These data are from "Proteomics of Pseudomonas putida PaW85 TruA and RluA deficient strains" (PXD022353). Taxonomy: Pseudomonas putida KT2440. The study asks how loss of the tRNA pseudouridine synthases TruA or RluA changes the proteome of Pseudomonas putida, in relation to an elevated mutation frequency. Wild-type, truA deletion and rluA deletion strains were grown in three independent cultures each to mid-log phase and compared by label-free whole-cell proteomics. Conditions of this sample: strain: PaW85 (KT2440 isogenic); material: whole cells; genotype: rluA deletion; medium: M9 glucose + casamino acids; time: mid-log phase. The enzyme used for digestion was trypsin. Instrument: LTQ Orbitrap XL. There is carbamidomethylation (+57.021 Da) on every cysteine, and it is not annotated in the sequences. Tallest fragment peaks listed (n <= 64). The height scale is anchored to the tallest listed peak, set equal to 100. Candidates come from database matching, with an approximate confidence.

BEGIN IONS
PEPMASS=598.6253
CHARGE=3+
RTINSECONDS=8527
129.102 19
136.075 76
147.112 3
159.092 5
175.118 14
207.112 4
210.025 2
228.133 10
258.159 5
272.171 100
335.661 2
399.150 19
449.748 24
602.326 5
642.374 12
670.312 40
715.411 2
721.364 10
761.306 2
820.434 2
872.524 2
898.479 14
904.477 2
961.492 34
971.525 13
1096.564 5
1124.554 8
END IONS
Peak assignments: imm(Y) (136.075); y1 (175.118); y2 (272.171); y6²⁺ (335.661); internal-PGED (399.150); b6 (642.374); y6 (670.312); b8 (904.477); b9 (961.492); a10 (1096.564); b10 (1124.554)
Suggested sequence: RILMAGFDGYPGEDPR
Certainty: highly likely
Monoisotopic mass: 1792.8567 Da | Precursor error: -1.4 ppm | Share of listed intensity explained: 72% | Cleavages seen: 6 of 15 | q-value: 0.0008 | Protein's organism: Pseudomonas putida | Stretches of unproven order: R1-G6, F7-D8, P11-D14